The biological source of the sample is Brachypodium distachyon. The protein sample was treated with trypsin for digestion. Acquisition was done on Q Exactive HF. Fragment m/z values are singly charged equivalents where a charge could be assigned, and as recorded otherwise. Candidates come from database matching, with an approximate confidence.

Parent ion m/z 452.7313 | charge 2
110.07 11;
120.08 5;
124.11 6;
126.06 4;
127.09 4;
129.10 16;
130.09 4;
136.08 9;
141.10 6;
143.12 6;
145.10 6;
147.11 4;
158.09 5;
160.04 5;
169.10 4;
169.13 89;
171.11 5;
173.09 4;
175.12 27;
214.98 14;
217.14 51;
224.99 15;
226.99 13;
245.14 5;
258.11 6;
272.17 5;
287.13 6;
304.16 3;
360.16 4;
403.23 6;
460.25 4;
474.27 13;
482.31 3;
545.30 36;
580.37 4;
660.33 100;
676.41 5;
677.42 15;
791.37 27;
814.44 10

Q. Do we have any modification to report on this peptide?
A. No.

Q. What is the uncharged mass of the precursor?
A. Neutral mass = 2 × (m/z − 1.00728) = 903.448 Da.

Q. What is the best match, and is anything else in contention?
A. LMDAAVER (prob. 0.99)

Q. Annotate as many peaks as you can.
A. {"int AV-CO": 143.12, "y1-NH3": 158.09, "int AV": 171.11, "y1": 175.12, "a2": 217.14, "int DAA": 258.11, "y2-NH3": 287.13, "y2": 304.16, "b3": 360.16, "y3": 403.23, "y4": 474.27, "y5": 545.30, "y6": 660.33, "y7": 791.37}

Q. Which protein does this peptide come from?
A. Carbonic anhydrase (LOC100834303, A0A0Q3ISW1), residues 55 to 62.

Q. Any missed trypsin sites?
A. The peptide contains none.